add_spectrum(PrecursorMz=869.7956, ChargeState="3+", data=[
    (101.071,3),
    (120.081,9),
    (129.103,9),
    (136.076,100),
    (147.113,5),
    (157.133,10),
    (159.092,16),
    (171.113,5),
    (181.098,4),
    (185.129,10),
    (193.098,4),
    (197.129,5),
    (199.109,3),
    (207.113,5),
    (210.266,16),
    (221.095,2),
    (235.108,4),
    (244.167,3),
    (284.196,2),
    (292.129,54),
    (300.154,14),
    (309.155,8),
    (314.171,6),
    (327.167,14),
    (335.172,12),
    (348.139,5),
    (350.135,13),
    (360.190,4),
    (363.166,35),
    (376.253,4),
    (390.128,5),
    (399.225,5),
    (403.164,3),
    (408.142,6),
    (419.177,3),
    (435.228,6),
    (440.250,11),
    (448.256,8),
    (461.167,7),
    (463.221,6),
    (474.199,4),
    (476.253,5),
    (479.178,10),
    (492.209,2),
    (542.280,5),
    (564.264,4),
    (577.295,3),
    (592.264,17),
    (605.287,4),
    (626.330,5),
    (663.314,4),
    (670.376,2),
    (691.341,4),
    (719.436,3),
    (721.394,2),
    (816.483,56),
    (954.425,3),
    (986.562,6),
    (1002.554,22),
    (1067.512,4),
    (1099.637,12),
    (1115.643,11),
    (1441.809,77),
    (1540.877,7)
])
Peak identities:
a2: 101.07
y1-H2O: 129.10
immonium Y: 136.08
y1: 147.11
internal-AI-CO: 157.13
immonium W: 159.09
internal-PT-CO: 171.11
internal-PT-H2O: 181.10
internal-AI: 185.13
internal-VP: 197.13
internal-PT: 199.11
internal-YA-CO: 207.11
internal-YA: 235.11
internal-AIV: 284.20
b3: 292.13
internal-DAI: 300.15
internal-PTQ-H2O: 309.16
internal-AIE: 314.17
internal-PTQ: 327.17
a4: 335.17
internal-YDA: 350.14
b4: 363.17
y3: 376.25
internal-EYD-H2O: 390.13
internal-DAIV: 399.23
internal-EYD: 408.14
internal-PTQL: 440.25
a5: 448.26
internal-YDAI: 463.22
b5: 476.25
internal-EYDA: 479.18
internal-PTLET: 542.28
a6: 577.30
b6: 605.29
internal-PTQLW: 626.33
internal-PTLETK: 670.38
y6: 719.44
y12++: 721.39
y7: 816.48
b9: 954.43
y8: 1002.55
b10: 1067.51
y9: 1115.64
y12: 1441.81
y13: 1540.88
Peptide call: AGYAIEYDAIVPTQLWPTLETKK
Probability: 0.99
PTMs: none; Calculated mass: 2606.3632 Da; Mass error: +0.7 ppm; Explained intensity: 84%; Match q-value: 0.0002; Organism: Bacillus subtilis; Observed mass: 2606.365 Da; Order taken from the database: A1-Y3, Y7-A9, P12-Q14, T18-E20, T21-K22

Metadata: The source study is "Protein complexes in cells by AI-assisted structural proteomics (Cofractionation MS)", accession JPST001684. Species: Bacillus subtilis subsp. subtilis str. 168. Experimental condition: strain: 168. The enzyme used for digestion was trypsin. These spectra were measured on Q Exactive.